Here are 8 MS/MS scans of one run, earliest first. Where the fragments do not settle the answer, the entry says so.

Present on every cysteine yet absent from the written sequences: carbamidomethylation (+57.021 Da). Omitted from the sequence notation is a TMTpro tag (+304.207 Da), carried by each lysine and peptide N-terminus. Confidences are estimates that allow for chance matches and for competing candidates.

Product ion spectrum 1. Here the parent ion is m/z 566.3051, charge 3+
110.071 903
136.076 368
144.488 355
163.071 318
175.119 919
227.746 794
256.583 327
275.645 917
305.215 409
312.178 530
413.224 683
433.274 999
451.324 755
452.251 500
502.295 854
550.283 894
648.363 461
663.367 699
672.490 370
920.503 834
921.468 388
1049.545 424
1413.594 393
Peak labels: 175.119 is y1 +R; 312.178 is y2 +H; 413.224 is y3 +T; 550.283 is y4 +H; 275.645 is y4 2+; 663.367 is y5 +L; 920.503 is y8 +SGL; 1049.545 is y9 +E; 433.274 is b1 +Q; 648.363 is b3 +SQ; 502.295 is b2-H2O; 110.071 is imm H; 305.215 is cleaved tag
Proposed peptide: QSQESGLLHTHR
Match confidence: 0.99
Explained intensity: 68%; Protein: Transcription factor AP-2-alpha (TFAP2A, P05549); Residues: 101-112

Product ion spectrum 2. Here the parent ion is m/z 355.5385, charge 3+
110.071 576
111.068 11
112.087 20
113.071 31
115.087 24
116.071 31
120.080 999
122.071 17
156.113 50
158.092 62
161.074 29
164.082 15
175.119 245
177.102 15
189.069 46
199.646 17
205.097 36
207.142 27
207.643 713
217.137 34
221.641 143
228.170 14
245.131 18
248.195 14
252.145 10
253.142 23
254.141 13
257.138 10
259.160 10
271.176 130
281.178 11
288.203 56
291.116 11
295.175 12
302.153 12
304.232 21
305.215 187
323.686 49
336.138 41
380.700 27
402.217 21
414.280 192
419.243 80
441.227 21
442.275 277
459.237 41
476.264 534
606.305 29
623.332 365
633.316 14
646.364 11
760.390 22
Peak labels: 175.119 is y1 +R; 288.203 is y2 +L; 442.275 is y4 +PG; 221.641 is y4 2+; 623.332 is b4; 158.092 is y1-NH3; 271.176 is y2-NH3; 112.087 is imm R-NH3; 305.215 is cleaved tag
Proposed peptide: SGSSPGLR
Match confidence: 0.85
Explained intensity: 27%; Protein: Serine/arginine repetitive matrix protein 2 (SRRM2, Q9UQ35); Residues: 1441-1448

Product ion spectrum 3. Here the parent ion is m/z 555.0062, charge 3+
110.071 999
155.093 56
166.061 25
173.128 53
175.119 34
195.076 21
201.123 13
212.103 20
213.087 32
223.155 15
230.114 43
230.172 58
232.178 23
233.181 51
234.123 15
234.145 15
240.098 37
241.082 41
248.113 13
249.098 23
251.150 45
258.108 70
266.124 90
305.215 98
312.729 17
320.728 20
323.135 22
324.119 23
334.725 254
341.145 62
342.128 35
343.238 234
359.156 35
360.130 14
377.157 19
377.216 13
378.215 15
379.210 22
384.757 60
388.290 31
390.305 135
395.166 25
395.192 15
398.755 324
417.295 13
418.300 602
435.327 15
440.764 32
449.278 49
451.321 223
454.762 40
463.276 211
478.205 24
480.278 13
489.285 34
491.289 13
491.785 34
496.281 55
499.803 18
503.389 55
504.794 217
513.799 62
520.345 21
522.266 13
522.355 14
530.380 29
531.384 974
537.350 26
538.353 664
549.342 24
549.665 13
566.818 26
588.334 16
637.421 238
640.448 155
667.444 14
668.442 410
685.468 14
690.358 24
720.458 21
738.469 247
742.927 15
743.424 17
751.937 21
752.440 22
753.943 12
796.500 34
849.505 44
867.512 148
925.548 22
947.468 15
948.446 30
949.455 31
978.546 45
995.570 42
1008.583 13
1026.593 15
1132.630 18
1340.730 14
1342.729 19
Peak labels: 451.321 is y1 +K; 538.353 is y2 +S; 637.421 is y3 +V; 738.469 is y4 +T; 867.512 is y5 +E; 995.570 is y6 +Q; 1132.630 is y7 +H; 566.818 is y7 2+; 378.215 is y7 3+; 418.300 is b1 +I; 531.384 is b2 +I; 668.442 is b3 +H; 334.725 is b3 2+; 796.500 is b4 +Q; 398.755 is b4 2+; 925.548 is b5 +E; 463.276 is b5 2+; 1026.593 is b6 +T; 513.799 is b6 2+; 520.345 is y2-H2O; 720.458 is y4-H2O; 849.505 is y5-H2O; 978.546 is y6-NH3; 489.285 is y6-H2O 2+; 454.762 is b5-NH3 2+; 1008.583 is b6-H2O; 504.794 is b6-H2O 2+; 390.305 is a1; 503.389 is a2; 640.448 is a3; 173.128 is internal-TV-CO; 201.123 is internal-TV; 223.155 is internal-IH-CO; 230.114 is internal-QE-CO; 240.098 is internal-QE-H2O; 251.150 is internal-IH; 258.108 is internal-QE; 266.124 is internal-HQ; 341.145 is internal-QET-H2O; 359.156 is internal-QET; 377.157 is internal-HQE-H2O; 379.210 is internal-IHQ; 395.166 is internal-HQE; 110.071 is imm H; 305.215 is cleaved tag
Proposed peptide: IIHQETVSK
Match confidence: 0.99
Explained intensity: 82%; Protein: Protein-L-isoaspartate O-methyltransferase domain-containing protein 2 (PCMTD2, Q9NV79); Residues: 258-266

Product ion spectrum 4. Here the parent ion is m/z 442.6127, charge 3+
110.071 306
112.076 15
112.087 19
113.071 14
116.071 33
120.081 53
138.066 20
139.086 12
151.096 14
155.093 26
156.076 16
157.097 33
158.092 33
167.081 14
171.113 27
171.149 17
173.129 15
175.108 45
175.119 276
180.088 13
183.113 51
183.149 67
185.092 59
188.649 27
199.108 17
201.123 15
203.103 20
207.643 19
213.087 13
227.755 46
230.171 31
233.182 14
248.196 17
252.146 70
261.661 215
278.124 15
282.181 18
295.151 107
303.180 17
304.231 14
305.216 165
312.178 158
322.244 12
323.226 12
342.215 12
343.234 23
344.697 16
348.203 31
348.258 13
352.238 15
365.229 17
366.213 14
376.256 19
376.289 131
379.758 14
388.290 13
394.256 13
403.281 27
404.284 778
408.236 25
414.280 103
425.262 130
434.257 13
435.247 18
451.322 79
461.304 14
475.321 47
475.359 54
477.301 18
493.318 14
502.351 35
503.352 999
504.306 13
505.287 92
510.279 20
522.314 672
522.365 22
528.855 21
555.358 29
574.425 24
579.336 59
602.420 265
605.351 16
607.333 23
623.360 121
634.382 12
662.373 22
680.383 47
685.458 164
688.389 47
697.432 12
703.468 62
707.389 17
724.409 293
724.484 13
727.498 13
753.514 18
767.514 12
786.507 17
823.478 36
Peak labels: 175.119 is y1 +R; 312.178 is y2 +H; 425.262 is y3 +L; 522.314 is y4 +P; 261.661 is y4 2+; 623.360 is y5 +T; 724.409 is y6 +T; 823.478 is y7 +V; 404.284 is b1 +V; 503.352 is b2 +V; 602.420 is b3 +V; 703.468 is b4 +T; 158.092 is y1-NH3; 295.151 is y2-NH3; 408.236 is y3-NH3; 504.306 is y4-H2O; 505.287 is y4-NH3; 605.351 is y5-H2O; 303.180 is y5-H2O 2+; 707.389 is y6-NH3; 685.458 is b4-H2O; 786.507 is b5-H2O; 376.289 is a1; 475.359 is a2; 574.425 is a3; 171.113 is internal-TP-CO; 173.129 is internal-VT-CO; 175.108 is internal-TT-CO; 183.113 is internal-VT-H2O; 185.092 is internal-TT-H2O; 199.108 is internal-TP; 201.123 is internal-VT; 203.103 is internal-TT; 348.203 is internal-PLH; 110.071 is imm H; 112.087 is imm R-NH3; 305.216 is cleaved tag
Proposed peptide: VVVTTPLHR
Match confidence: 0.99
Explained intensity: 78%; Protein: Myb-related protein B (MYBL2, P10244); Residues: 483-491

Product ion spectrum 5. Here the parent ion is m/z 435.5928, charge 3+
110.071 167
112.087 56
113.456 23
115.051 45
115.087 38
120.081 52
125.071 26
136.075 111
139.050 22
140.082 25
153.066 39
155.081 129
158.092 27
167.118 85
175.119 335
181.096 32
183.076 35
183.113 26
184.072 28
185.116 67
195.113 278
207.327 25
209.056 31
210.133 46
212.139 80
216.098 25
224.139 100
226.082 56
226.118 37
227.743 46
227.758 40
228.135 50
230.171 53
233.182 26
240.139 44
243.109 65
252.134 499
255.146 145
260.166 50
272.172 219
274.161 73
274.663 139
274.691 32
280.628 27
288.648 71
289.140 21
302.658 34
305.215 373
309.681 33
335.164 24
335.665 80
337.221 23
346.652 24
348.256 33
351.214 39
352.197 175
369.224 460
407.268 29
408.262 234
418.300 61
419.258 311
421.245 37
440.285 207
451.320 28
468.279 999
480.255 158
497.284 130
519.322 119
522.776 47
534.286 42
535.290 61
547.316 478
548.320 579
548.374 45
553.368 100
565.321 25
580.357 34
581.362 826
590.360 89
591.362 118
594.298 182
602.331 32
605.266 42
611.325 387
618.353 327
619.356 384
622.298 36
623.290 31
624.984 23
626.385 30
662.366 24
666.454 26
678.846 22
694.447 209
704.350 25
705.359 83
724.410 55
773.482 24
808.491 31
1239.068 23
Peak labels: 175.119 is y1 +R; 272.172 is y2 +P; 369.224 is y3 +P; 185.116 is y3 2+; 497.284 is y4 +Q; 611.325 is y5 +N; 724.410 is y6 +L; 468.279 is b1 +Y; 581.362 is b2 +L; 694.447 is b3 +L; 808.491 is b4 +N; 158.092 is y1-NH3; 255.146 is y2-NH3; 351.214 is y3-H2O; 352.197 is y3-NH3; 480.255 is y4-NH3; 594.298 is y5-NH3; 440.285 is a1; 553.368 is a2; 666.454 is a3; 167.118 is internal-PP-CO; 195.113 is internal-PP; 226.118 is internal-QP; 228.135 is internal-LN; 243.109 is internal-NQ; 112.087 is imm R-NH3; 136.075 is imm Y; 305.215 is cleaved tag
Proposed peptide: YLLNQPPR
Match confidence: 0.99
Explained intensity: 50%; Protein: Long-chain fatty acid transport protein 4 (SLC27A4, Q6P1M0); Residues: 340-347

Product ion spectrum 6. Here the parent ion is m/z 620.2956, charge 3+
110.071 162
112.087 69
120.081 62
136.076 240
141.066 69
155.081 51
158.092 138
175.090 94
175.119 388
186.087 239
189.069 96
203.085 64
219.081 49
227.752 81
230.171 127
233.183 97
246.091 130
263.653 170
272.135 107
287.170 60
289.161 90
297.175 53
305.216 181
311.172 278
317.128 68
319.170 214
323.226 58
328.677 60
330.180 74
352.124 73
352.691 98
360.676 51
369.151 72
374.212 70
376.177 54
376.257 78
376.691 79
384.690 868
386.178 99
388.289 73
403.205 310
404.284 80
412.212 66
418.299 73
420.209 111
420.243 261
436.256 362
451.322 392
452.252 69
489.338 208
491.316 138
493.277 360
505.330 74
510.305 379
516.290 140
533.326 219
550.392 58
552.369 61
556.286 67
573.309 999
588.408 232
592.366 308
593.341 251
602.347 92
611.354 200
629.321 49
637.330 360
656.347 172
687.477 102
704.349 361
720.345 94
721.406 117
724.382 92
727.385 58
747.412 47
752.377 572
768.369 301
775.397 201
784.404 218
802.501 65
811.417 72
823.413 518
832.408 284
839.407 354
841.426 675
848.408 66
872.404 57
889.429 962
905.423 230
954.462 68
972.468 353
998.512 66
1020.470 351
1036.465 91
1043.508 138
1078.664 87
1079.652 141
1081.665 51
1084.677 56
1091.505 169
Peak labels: 175.119 is y1 +R; 289.161 is y2 +N; 403.205 is y3 +N; 516.290 is y4 +I; 573.309 is y5 +G; 704.349 is y6 +M; 832.408 is y8 +GA; 889.429 is y9 +G; 1020.470 is y10 +M; 1091.505 is y11 +A; 452.252 is b1 +M(ox); 637.330 is b3 +GQ; 768.369 is b4 +M; 839.407 is b5 +A; 158.092 is y1-NH3; 272.135 is y2-NH3; 386.178 is y3-NH3; 556.286 is y5-NH3; 872.404 is y9-NH3; 811.417 is a5; 186.087 is internal-GGA; 246.091 is internal-MGG; 317.128 is internal-GQM; 112.087 is imm R-NH3; 305.216 is cleaved tag
Proposed peptide: M(ox)GQMAMGGAMGINNR
Match confidence: 0.70
Other possibilities: MGQM(ox)AMGGAMGINNR 0.25
These differ only in where the modification sits.
Protein: Non-POU domain-containing octamer-binding protein (NONO, Q15233); Residues: 384-398

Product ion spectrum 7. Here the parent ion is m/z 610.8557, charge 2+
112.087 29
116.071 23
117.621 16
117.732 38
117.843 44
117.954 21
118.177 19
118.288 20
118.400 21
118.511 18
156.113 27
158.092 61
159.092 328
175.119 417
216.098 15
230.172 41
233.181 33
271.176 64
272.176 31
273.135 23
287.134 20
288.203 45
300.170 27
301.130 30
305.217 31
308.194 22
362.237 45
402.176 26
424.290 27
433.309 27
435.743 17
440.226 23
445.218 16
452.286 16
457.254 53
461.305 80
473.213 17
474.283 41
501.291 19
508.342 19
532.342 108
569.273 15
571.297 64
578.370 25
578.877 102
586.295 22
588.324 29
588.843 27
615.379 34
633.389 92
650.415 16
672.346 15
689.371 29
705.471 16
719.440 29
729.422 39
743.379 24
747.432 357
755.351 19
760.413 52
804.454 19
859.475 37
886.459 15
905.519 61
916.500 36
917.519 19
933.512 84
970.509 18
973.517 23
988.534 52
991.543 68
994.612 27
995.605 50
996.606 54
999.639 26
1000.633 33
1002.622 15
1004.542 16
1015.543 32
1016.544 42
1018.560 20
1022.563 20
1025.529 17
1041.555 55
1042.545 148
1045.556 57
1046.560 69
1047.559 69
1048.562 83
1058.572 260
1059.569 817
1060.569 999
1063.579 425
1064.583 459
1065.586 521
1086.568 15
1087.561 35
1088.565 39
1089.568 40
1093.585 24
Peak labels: 175.119 is y1 +R; 288.203 is y2 +L; 474.283 is y3 +W; 588.324 is y4 +N; 689.371 is y5 +T; 760.413 is y6 +A; 859.475 is y7 +V; 362.237 is b1 +G; 461.305 is b2 +V; 532.342 is b3 +A; 633.389 is b4 +T; 747.432 is b5 +N; 933.512 is b6 +W; 158.092 is y1-NH3; 271.176 is y2-NH3; 457.254 is y3-NH3; 571.297 is y4-NH3; 672.346 is y5-NH3; 743.379 is y6-NH3; 615.379 is b4-H2O; 729.422 is b5-H2O; 433.309 is a2; 719.440 is a5; 905.519 is a6; 287.134 is internal-ATN; 402.176 is internal-TNW; 473.213 is internal-ATNW; 112.087 is imm R-NH3; 159.092 is imm W; 305.217 is cleaved tag
Proposed peptide: GVATNWLR
Match confidence: 0.99
Explained intensity: 30%; Protein: NADPH--cytochrome P450 reductase (POR, P16435); Residues: 488-495

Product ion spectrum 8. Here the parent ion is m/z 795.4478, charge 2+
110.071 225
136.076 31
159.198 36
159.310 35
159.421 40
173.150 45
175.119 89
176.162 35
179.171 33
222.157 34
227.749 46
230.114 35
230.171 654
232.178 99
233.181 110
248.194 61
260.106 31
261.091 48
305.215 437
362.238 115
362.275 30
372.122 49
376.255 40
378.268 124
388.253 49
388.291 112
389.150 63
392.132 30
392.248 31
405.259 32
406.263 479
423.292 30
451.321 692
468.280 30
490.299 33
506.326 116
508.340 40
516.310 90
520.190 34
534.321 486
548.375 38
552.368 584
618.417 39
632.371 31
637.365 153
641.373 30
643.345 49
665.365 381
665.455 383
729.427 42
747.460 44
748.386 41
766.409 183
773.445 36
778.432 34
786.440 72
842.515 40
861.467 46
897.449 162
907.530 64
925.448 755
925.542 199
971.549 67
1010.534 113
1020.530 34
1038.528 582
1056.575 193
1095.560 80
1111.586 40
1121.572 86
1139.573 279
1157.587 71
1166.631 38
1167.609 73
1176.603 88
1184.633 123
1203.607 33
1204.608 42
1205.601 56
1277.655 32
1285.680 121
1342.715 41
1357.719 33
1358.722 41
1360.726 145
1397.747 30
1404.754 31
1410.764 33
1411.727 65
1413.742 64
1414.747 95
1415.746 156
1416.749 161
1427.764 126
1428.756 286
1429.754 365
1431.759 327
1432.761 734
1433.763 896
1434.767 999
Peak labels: 451.321 is y1 +K; 552.368 is y2 +T; 665.455 is y3 +L; 925.542 is y5 +EM; 1056.575 is y6 +M; 1184.633 is y7 +Q; 406.263 is b1 +T; 534.321 is b2 +Q; 665.365 is b3 +M; 925.448 is b5 +EM; 1038.528 is b6 +L; 1139.573 is b7 +T; 907.530 is y5-H2O; 1166.631 is y7-H2O; 1167.609 is y7-NH3; 516.310 is b2-H2O; 1020.530 is b6-H2O; 1121.572 is b7-H2O; 378.268 is a1; 506.326 is a2; 637.365 is a3; 897.449 is a5; 1010.534 is a6; 1111.586 is a7; 786.440 is prec-H2O 2+; 389.150 is internal-QME; 392.132 is internal-MEM; 520.190 is internal-QMEM; 305.215 is cleaved tag
Proposed peptide: TQMEMLTK
Match confidence: 0.99
Explained intensity: 46%; Protein: DNA repair protein RAD50 (RAD50, Q92878); Residues: 536-543

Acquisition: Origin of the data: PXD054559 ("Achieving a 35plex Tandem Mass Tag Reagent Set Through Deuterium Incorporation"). This sample is of Homo sapiens origin. The sample: material: cells. Proteins were cut into peptides with trypsin. Fragmentation: HCD.